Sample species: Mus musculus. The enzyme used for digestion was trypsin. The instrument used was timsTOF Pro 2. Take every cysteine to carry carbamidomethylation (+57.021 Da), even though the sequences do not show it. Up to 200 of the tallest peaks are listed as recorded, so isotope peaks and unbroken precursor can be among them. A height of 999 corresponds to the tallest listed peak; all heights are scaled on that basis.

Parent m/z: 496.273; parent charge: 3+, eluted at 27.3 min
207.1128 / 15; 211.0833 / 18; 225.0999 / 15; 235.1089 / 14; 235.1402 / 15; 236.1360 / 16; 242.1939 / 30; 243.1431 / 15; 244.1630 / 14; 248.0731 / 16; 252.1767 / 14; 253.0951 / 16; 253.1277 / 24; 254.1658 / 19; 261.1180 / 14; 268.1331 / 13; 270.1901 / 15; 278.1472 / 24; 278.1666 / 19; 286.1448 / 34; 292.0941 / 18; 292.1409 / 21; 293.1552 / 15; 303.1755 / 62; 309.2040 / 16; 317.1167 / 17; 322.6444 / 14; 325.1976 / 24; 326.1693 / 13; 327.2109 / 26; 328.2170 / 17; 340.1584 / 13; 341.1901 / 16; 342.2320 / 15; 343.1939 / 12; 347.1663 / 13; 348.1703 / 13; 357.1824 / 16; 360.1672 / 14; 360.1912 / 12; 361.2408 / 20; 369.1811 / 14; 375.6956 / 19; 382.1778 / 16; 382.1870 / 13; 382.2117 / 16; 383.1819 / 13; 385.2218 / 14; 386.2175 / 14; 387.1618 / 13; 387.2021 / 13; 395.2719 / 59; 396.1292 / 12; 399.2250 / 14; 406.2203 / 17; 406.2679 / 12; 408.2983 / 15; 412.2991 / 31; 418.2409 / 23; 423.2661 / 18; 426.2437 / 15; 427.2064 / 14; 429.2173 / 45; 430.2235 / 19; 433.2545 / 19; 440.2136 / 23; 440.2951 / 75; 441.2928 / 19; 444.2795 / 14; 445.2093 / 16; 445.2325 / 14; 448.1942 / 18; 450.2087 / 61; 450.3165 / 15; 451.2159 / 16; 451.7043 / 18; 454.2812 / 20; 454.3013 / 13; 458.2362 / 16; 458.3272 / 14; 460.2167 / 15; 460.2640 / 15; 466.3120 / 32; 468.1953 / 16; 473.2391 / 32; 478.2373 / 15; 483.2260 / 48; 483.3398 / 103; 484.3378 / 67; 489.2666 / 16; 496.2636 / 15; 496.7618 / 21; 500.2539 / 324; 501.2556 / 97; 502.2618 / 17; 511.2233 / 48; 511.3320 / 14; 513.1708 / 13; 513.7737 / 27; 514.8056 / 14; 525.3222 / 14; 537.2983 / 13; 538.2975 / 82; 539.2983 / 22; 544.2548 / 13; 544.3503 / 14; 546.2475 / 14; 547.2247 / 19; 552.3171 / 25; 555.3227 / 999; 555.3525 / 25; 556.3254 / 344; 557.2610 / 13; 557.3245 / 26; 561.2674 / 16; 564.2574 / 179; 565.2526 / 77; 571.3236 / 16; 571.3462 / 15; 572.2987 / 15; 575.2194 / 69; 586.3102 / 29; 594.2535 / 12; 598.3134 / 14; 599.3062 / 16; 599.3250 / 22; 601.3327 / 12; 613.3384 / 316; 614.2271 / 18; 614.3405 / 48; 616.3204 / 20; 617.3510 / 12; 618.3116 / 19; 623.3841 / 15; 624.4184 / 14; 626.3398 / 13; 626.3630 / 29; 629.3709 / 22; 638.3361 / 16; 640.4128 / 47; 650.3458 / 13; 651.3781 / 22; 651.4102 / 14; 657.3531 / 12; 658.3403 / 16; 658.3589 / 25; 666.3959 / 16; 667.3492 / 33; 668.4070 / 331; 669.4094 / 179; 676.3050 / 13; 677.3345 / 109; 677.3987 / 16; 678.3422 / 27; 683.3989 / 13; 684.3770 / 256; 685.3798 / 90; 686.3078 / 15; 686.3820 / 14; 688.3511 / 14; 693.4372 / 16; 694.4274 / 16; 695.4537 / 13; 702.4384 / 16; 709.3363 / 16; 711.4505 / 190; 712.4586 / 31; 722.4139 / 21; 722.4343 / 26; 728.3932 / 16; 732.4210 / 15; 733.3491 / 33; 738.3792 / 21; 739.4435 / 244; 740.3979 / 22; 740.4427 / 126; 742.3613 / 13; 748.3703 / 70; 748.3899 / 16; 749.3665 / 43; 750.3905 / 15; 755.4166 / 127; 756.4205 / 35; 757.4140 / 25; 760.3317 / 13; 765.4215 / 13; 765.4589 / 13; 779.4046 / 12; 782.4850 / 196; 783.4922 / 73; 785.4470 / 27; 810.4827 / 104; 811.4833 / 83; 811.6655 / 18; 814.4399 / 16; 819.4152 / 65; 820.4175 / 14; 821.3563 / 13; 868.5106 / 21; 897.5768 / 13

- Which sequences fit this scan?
  RIGLDLAALNM[Oxidation]QR - confident

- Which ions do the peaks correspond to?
  - a2, 242.19
- b2-H2O, 252.18
- b2, 270.19
- b5 2+, 278.17
- y2-NH3, 286.14
- y2, 303.18
- b3-H2O, 309.20
- b3, 327.21
- int. IGLD, 399.23
- a4, 412.30
- b4-NH3, 423.27
- b4, 440.30
- y3, 450.21
- y3 M+1, 451.22
- y8-NH3 2+, 458.24
- y4-CH4SO, 500.25
- y4-CH4SO M+1, 501.26
- y4-CH4SO M+2, 502.26
- b5-NH3, 538.30
- b5-NH3 M+1, 539.30
- y4-NH3, 547.22
- b5, 555.32
- b5 M+1, 556.33
- b5 M+2, 557.32
- y4, 564.26
- y10-NH3 2+, 572.30
- y5-CH4SO, 613.34
- y5-CH4SO M+1, 614.34
- a6, 640.41
- b6-NH3, 651.38
- y12-NH3 2+, 657.35
- b6, 668.41
- b6 M+1, 669.41
- y5, 677.33
- y5 M+1, 678.34
- y6-CH4SO, 684.38
- y6-CH4SO M+1, 685.38
- y6-CH4SO M+2, 686.38
- a7, 711.45
- a7 M+1, 712.46
- b7-NH3, 722.41
- b7, 739.44
- b7 M+1, 740.44
- y6, 748.37
- y7-CH4SO, 755.42
- y7-CH4SO M+1, 756.42
- a8, 782.49
- a8 M+1, 783.49
- b8, 810.48
- b8 M+1, 811.48
- y7, 819.42
- y7 M+1, 820.42